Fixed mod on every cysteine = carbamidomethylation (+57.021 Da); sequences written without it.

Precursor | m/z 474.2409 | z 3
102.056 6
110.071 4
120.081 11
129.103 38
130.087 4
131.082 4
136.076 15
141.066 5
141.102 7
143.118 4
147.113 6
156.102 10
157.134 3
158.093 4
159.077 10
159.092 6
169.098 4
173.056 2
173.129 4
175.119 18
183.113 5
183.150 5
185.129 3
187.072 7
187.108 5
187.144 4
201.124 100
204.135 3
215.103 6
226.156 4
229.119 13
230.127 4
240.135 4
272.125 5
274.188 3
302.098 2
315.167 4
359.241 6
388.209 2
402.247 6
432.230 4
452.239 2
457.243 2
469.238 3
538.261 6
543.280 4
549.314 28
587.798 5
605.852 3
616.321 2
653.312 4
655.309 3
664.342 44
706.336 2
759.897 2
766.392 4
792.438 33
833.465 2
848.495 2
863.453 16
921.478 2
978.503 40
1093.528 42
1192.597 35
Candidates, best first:
* DIVDGEKDFQVR: 99%
PTMs: none
Chemical formula: C61H97N17O22
Monoisotopic mass: 1419.6994 Da
Intensity explained: 68%
Backbone bonds with an ion: 10 of 11
From protein: acylphosphatase (BJF96_g7821, A0AA44WCA7)
Observed mass: 1419.701 Da
Order taken from the database: D1-I2
Fragment assignments:
y1 175.119
y2 274.188
y3 402.247
y4 549.314
y5 664.342
y6 792.438
y7 921.478
y8 978.503
y9 1093.528
y10 1192.597
b2 229.119
y1-NH3 158.093
y6-NH3²⁺ 388.209
y7-H2O²⁺ 452.239
y9-H2O²⁺ 538.261
y10-H2O²⁺ 587.798
a2 201.124
int GE-CO 159.077
int DG 173.056
int GE 187.072
int VD-CO 187.108
int VD 215.103
int VDG 272.125
int DGE 302.098
int GEK 315.167
E immonium 102.056
F immonium 120.081

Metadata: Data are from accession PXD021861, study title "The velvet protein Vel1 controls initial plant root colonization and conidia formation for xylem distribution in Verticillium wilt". The biological source of the sample is Verticillium dahliae JR2. Recorded for this sample: strain: JR2; material: mycelium; medium: potato dextrose medium; time: 72 h growth; extract: GFP-Trap affinity pull-down. The protease used was trypsin. The instrument was Q Exactive HF. The peak lists were processed by MaxQuant, which moves fragments of known charge to their 1+ m/z.